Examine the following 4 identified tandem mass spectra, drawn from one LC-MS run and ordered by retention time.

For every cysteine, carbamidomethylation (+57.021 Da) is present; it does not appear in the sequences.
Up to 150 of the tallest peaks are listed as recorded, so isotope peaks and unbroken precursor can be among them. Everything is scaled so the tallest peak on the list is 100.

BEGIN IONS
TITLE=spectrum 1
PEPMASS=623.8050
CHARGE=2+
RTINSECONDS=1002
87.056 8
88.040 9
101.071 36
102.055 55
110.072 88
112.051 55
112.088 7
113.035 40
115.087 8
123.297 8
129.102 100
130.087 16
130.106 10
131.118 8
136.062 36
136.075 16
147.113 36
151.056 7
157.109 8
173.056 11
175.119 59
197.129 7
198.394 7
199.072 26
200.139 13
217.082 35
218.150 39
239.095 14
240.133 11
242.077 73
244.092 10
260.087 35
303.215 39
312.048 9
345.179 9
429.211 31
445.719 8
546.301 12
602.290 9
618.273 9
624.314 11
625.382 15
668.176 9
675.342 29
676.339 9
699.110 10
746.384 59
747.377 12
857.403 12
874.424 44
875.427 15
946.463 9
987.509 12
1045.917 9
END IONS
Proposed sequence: [+43.0058]-SEIQAEQDRK (very strong)
Ions assigned: y1-H2O 129.102 | b2-H2O 242.077 | y6 746.384 | imm. E 102.055 | y2 303.215 | imm. Q 101.071 | y1 147.113 | b2 260.087 | y7-NH3++ 429.211 | y5 675.342 | y1-NH3 130.087 | y8 987.509 | y7-NH3 857.403 | y4 546.301 | y1-H2O 13C 130.106 | imm. D 88.040 | a3 345.179 | imm. R-NH3 112.088

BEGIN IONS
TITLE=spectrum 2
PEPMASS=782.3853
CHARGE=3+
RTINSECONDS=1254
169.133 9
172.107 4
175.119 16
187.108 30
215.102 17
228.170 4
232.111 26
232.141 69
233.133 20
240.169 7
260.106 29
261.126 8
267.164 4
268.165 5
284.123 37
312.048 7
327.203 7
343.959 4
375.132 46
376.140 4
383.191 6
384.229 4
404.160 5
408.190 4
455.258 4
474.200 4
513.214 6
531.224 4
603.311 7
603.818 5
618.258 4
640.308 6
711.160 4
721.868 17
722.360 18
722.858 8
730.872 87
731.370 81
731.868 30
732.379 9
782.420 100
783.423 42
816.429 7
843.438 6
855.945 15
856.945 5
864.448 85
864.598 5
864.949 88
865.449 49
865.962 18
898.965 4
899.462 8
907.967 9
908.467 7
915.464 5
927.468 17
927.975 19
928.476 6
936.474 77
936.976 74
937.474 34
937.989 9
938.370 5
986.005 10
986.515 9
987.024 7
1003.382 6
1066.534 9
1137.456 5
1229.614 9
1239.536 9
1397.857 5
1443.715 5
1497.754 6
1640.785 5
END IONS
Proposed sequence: DVCVGSPGIPGTPGSHGLPGRDGR (strong)
Ions assigned: y18++ 13C 864.949 | y15++ 730.872 | y18++ 864.448 | y15++ 13C 731.370 | y20++ 936.474 | y20++ 13C 936.976 | y2 232.141 | y18++ 13C2 865.449 | b3 375.132 | y20++ 13C2 937.474 | y15++ 13C2 731.868 | a2 187.108 | internal-VC 260.106 | internal-VC-CO 232.111 | y20-H2O++ 13C 927.975 | y15-NH3++ 722.360 | y15-H2O++ 721.868 | y20-H2O++ 927.468 | b2 215.102 | y1 175.119 | y18-NH3++ 855.945 | y21++ 986.005 | y21++ 13C 986.515 | y19++ 907.967 | y19-NH3++ 899.462 | y15-NH3++ 13C 722.858 | y21++ 13C2 987.024 | y19++ 13C 908.467 | y12++ 603.311 | y20-H2O++ 13C2 928.476 | y6-NH3 640.308 | b5-H2O 513.214 | internal-CVGS 404.160 | internal-PGI 268.165 | y15-NH3 1443.715 | y19-H2O++ 898.965 | b5 531.224 | b6 618.258 | b4 474.200

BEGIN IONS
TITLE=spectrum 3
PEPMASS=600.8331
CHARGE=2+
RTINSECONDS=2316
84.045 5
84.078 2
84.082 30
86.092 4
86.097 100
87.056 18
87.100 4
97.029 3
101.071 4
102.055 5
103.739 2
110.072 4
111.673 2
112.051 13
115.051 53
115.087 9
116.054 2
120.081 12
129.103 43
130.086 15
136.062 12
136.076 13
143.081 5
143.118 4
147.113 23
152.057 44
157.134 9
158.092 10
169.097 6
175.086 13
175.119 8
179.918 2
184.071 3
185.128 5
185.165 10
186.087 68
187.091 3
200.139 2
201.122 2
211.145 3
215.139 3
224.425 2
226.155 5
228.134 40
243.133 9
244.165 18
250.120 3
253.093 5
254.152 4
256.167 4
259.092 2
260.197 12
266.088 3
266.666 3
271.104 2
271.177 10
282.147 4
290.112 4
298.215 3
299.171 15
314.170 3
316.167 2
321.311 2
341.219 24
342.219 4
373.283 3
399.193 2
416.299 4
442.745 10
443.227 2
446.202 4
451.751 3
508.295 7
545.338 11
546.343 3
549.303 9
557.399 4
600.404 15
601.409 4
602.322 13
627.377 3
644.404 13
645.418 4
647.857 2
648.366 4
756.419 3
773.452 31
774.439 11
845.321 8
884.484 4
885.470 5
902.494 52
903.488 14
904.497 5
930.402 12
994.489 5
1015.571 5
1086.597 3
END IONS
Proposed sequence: [+43.0058]-AALEEVERLK (very strong)
Ions assigned: imm. L/I 86.097 | b2 186.087 | b1 115.051 | y7 902.494 | y1-H2O 129.103 | y6 773.452 | imm. K-NH3 84.082 | y1 147.113 | a1 87.056 | b3 299.171 | y1-NH3 130.086 | y5 644.404 | y2 260.197 | y4 545.338 | y7-H2O++ 442.745 | a3 271.177 | a2 158.092 | internal-AL-CO 157.134 | internal-LE 243.133 | y8++ 508.295 | imm. E 102.055 | internal-AL 185.128 | y8 1015.571 | y7-NH3 885.470 | imm. E-H2O 84.045 | y7-H2O 884.484 | y3 416.299 | imm. L/I 13C 87.100 | y9 1086.597 | internal-ALE 314.170 | b2 13C 187.091 | y6-NH3 756.419 | y7++ 451.751 | y4 13C 546.343 | internal-LE-CO 215.139 | y5-NH3 627.377 | internal-EE 259.092 | b1 13C 116.054

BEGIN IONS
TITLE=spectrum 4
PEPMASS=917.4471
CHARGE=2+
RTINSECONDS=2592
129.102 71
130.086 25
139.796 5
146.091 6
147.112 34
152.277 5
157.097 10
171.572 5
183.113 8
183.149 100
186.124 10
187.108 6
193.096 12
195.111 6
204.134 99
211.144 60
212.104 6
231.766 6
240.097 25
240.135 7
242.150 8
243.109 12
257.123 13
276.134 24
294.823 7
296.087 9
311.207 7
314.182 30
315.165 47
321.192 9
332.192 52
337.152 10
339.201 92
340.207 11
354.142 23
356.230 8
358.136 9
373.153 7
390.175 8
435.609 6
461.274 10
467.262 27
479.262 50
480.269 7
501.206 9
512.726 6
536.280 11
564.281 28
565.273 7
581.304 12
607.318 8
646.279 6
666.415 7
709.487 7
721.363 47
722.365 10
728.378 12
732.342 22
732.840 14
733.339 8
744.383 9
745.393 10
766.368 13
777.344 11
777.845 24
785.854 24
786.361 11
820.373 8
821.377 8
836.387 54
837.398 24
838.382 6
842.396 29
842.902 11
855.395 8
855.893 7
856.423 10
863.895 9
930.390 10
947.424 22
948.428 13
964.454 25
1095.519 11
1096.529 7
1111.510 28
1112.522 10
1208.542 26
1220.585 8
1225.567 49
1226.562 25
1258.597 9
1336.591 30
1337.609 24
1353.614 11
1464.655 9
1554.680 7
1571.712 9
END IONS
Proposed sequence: [+43.0058]-VPLQQNFQDNQFQGK (very strong)
Ions assigned: internal-PL-CO 183.149 | y2 204.134 | internal-PLQ 339.201 | y1-H2O 129.102 | internal-PL 211.144 | y7 836.387 | y3 332.192 | y4 479.262 | y10 1225.567 | y3-NH3 315.165 | y6 721.363 | y1 147.112 | y11-NH3 1336.591 | y3-H2O 314.182 | y9 1111.510 | internal-PLQQ 467.262 | y10-NH3 1208.542 | y1-NH3 130.086 | y8 964.454 | y10 13C 1226.562 | y7 13C 837.398 | internal-FQ 276.134 | y12-H2O++ 732.342 | y8-NH3 947.424 | y12-H2O++ 13C 732.840 | internal-QQ 257.123 | y8-NH3 13C 948.428 | internal-QN 243.109 | internal-PLQQN 581.304 | b9-H2O 1095.519 | y11 1353.614 | internal-PLQ 13C 340.207 | y2-H2O 186.124 | y9 13C 1112.522 | y6 13C 722.365 | y12-NH3 1464.655 | internal-QDN 358.136 | y5 607.318 | internal-LQ 242.150 | y12-H2O++ 13C2 733.339 | internal-QNF 390.175 | y4 13C 480.269 | b2 240.135 | b9-H2O 13C 1096.529 | y2-NH3 187.108

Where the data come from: Material from Homo sapiens was analysed. Sample details: material: lung tissue; clinical group: adjacent non-tumor lung; method: label-free LC-MS/MS, Q Exactive, basic reversed-phase fractionation; fraction: bRPLC fraction 05. Cleaved with trypsin. Fragmented by HCD.